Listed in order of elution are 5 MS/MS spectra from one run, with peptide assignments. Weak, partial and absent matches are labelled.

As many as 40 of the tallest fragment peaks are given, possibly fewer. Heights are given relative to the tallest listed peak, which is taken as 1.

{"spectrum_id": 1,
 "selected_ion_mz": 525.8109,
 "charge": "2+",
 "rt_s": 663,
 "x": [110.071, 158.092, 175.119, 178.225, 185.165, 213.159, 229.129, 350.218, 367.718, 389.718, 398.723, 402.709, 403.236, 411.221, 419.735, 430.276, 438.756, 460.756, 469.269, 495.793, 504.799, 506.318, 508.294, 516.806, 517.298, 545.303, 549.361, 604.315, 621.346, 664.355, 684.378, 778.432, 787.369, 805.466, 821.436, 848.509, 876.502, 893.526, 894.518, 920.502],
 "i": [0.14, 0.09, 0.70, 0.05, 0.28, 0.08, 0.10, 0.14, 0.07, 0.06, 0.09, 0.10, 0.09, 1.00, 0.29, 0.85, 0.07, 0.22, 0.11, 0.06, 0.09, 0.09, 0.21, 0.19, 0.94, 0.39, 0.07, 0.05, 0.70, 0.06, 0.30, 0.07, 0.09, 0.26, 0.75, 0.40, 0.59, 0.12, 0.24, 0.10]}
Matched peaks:
- 110.071: imm H
- 158.092: y1-NH3
- 175.119: y1
- 185.165: a2
- 213.159: b2
- 229.129: y2-NH3
- 350.218: b3
- 367.718: b6^2
- 403.236: b7^2
- 411.221: y7-NH3^2
- 419.735: y7^2
- 430.276: y4
- 438.756: b8^2
- 460.756: y8-NH3^2
- 469.269: y8^2
- 506.318: b4
- 516.806: p-H2O^2
- 517.298: p-NH3^2
- 545.303: y5
- 604.315: b5-NH3
- 621.346: b5
- 684.378: y6-NH3
- 805.466: b7
- 821.436: y7-NH3
- 848.509: a8
- 876.502: b8
- 920.502: y8-NH3
Interpretation: LVHRDLAAR (99%)
Chemical formula: C45H79N17O12
Neutral mass: 1049.607 Da
Order not shown by the fragments: none

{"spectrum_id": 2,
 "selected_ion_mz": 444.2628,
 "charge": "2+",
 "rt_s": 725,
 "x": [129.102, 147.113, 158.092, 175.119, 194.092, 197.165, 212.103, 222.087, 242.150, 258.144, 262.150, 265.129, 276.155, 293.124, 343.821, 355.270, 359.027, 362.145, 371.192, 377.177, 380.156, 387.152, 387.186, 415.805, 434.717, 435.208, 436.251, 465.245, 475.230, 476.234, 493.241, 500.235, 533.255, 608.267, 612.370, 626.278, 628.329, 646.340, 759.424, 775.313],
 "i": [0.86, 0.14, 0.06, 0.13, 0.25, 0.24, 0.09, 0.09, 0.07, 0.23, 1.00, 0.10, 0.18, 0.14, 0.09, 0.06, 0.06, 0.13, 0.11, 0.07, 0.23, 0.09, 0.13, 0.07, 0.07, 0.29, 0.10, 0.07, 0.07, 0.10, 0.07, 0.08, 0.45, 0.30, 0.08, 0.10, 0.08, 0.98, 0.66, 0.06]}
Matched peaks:
- 129.102: y1-H2O
- 147.113: y1
- 258.144: y2-H2O
- 276.155: y2
- 355.270: b3
- 371.192: int. LEQ
- 387.152: int. EQE
- 387.186: y3-NH3
- 500.235: int. LEQE
- 533.255: y4
- 612.370: b5
- 628.329: y5-H2O
- 646.340: y5
- 759.424: y6
Interpretation: KLLEQEK (50%); or KIIEQEK (50%)
Neutral mass: 886.511 Da

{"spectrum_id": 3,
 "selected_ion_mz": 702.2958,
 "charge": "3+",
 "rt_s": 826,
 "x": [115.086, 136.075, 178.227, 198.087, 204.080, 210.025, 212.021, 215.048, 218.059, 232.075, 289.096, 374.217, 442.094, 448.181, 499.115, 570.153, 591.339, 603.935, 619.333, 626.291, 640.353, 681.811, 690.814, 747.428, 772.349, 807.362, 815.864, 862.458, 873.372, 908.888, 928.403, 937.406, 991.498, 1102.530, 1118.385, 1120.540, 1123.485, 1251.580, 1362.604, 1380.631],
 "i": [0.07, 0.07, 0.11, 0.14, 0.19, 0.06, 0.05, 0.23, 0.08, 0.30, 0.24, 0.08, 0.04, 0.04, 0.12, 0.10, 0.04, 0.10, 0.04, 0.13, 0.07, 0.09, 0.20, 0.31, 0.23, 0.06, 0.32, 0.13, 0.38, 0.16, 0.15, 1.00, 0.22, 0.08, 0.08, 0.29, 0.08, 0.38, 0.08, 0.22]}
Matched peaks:
- 136.075: imm Y
- 204.080: a2
- 218.059: int. C(+57.02)G
- 232.075: b2
- 289.096: b3
- 374.217: y6^2
- 591.339: y4
- 626.291: y10^2
- 681.811: y11-H2O^2
- 690.814: y11^2
- 747.428: y6
- 772.349: y12^2
- 815.864: y13^2
- 862.458: y7
- 873.372: y14^2
- 908.888: y15^2
- 928.403: y16-H2O^2
- 937.406: y16^2
- 991.498: y8
- 1102.530: y9-H2O
- 1120.540: y9
- 1251.580: y10
- 1362.604: y11-H2O
- 1380.631: y11
Interpretation: AC(+57.02)GADSYEMEEDGVRKC(+57.02)K (99%)
Chemical formula: C83H133N25O33S3
Neutral mass: 2103.866 Da
Order not shown by the fragments: A1-C2, G13-V14, R15-K18

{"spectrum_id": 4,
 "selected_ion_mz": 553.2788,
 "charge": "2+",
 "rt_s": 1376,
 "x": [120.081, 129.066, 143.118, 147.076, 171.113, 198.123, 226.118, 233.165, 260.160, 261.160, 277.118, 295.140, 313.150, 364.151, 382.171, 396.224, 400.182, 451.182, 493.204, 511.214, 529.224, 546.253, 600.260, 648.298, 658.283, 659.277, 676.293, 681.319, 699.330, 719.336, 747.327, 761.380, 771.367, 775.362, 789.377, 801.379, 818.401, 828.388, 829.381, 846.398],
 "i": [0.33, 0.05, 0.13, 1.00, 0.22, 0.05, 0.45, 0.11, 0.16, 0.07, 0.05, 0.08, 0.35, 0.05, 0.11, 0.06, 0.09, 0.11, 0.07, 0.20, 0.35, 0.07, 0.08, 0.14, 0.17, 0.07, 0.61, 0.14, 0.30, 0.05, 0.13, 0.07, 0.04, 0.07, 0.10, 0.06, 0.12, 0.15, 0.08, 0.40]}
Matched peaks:
- 120.081: imm F
- 129.066: y2-H2O
- 143.118: a2
- 147.076: y2
- 171.113: b2
- 198.123: int. PQ-CO
- 226.118: int. PQ
- 233.165: int. FI-CO
- 260.160: y3
- 261.160: int. FI
- 277.118: int. EF
- 295.140: int. PQS-H2O
- 313.150: int. PQS
- 364.151: int. SEF
- 396.224: b4
- 400.182: int. PQSS
- 451.182: int. SSEF
- 529.224: int. PQSSE
- 676.293: int. PQSSEF
- 681.319: b7-H2O
- 699.330: b7
- 818.401: a8
- 828.388: b8-H2O
- 846.398: b8
Interpretation: VAPQSSEFIGA (99%)
Chemical formula: C49H76N12O17
Neutral mass: 1104.543 Da
Order not shown by the fragments: V1-A2, P3-Q4, S5-E7, G10-A11

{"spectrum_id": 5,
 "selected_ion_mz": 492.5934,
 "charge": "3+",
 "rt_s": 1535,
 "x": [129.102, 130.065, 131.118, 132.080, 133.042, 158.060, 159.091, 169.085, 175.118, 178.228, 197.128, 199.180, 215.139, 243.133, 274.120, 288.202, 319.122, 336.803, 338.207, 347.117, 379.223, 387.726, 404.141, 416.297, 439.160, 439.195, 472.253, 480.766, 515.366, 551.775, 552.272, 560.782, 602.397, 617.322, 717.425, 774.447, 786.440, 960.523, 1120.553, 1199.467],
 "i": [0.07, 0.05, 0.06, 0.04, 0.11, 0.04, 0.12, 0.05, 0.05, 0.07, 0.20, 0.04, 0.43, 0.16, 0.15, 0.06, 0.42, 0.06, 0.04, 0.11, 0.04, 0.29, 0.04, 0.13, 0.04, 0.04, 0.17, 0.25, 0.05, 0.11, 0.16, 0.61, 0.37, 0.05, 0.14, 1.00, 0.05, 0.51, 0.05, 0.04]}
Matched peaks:
- 133.042: imm C(cam)
- 159.091: imm W
- 175.118: y1
- 215.139: a2
- 243.133: b2
- 274.120: int. IC(+57.02)
- 288.202: y2
- 319.122: int. C(+57.02)W-CO
- 338.207: b3-H2O
- 347.117: int. C(+57.02)W
- 387.726: y7^2
- 416.297: y3
- 472.253: y8-NH3^2
- 480.766: y8^2
- 515.366: y4
- 551.775: y9-H2O^2
- 552.272: y9-NH3^2
- 560.782: y9^2
- 602.397: y5
- 617.322: y10^2
- 717.425: y6
- 774.447: y7
- 960.523: y8
- 1120.553: y9
Interpretation: ELIC(+57.02)WGDSVKLR (99%)
Chemical formula: C65H106N18O19S
Neutral mass: 1474.758 Da
Order not shown by the fragments: E1-L2

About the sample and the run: Sample origin: Homo sapiens. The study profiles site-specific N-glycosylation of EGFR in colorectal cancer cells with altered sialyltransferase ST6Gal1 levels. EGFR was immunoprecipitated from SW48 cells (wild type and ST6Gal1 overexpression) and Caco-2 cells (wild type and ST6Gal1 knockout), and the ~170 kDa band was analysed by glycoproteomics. Sample details: material: EGFR immunoprecipitate from colorectal cancer cells (in-gel digest); extract: EGFR immunoprecipitation, ~170 kDa gel band. Enzymatic digestion was performed using trypsin. The instrument was Orbitrap Fusion, and the fragmentation method was HCD.